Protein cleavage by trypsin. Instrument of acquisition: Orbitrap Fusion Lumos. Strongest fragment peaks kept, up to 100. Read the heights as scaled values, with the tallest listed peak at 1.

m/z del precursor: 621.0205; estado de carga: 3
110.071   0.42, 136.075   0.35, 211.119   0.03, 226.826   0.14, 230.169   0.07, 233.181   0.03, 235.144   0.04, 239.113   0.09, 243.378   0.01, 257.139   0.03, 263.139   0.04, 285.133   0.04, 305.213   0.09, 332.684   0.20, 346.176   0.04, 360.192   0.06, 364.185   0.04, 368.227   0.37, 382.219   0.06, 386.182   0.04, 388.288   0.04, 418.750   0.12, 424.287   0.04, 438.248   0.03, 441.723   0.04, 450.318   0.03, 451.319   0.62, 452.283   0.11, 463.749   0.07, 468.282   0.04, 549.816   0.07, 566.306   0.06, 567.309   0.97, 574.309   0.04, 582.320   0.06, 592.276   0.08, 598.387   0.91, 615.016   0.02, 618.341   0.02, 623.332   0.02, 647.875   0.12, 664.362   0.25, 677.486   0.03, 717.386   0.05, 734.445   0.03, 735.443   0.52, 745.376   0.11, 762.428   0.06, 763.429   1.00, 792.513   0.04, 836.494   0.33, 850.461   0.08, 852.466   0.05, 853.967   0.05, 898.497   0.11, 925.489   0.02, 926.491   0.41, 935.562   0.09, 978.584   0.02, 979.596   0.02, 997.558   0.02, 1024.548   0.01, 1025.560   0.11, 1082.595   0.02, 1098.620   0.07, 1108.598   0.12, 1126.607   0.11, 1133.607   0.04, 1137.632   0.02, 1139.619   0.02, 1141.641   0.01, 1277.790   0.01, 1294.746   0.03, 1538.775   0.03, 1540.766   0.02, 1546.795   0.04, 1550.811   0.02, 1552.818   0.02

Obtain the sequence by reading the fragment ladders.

The precursor, m/z 621.0205 with charge state 3+, has neutral mass 1860.040 Da.

y series, read from the C-terminus, starting from water plus a proton (19.018):
y1 451.319: +432.301 = K(+304.21)
y2 598.387: +147.068 = F
y3 735.443: +137.056 = H
y4 836.494: +101.051 = T
y5 935.562: +99.068 = V
y6 1098.620: +163.058 = Y
y8 1294.746: +196.126 = tentatively P + V, order unknown
Delta (MH+ - last y): 566.30 = tentatively D + F, or M + M, after taking off the terminal +304.21, order unknown

b ladder from the N-terminus, baseline proton = 1.007:
b1 452.283: +451.276 = F with the terminal +304.21
b2 567.309: +115.026 = D
b3 664.362: +97.053 = P
b4 763.429: +99.067 = V
b5 926.491: +163.062 = Y
b6 1025.560: +99.069 = V
b7 1126.607: +101.047 = T
Last b -> MH+ - H2O (whole peptide): 716.43 = a gap of unknown composition

The spectrum matches [TMTpro]-FDPVYVTHFK[TMTpro], whose calculated mass is 1860.043 Da.

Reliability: confident
Peak annotations: {"451.32": "y1", "598.39": "y2", "735.44": "y3", "368.23": "y3 2+", "836.49": "y4", "418.75": "y4 2+", "935.56": "y5", "468.28": "y5 2+", "1098.62": "y6", "549.82": "y6 2+", "1294.75": "y8", "647.88": "y8 2+", "452.28": "b1", "567.31": "b2", "664.36": "b3", "763.43": "b4", "926.49": "b5", "1025.56": "b6", "1126.61": "b7", "1108.60": "b7-H2O", "623.33": "b8-H2O 2+", "424.29": "a1", "898.50": "a5", "615.02": "precursor-H2O 3+", "211.12": "internal TH-CO", "235.14": "internal VY-CO", "239.11": "internal TH", "257.14": "internal HF-CO", "263.14": "internal VY", "285.13": "internal HF", "346.18": "internal YVT-H2O", "360.19": "internal PVY", "364.19": "internal YVT", "386.18": "internal THF", "110.07": "H immonium", "136.08": "Y immonium", "305.21": "tag ion"}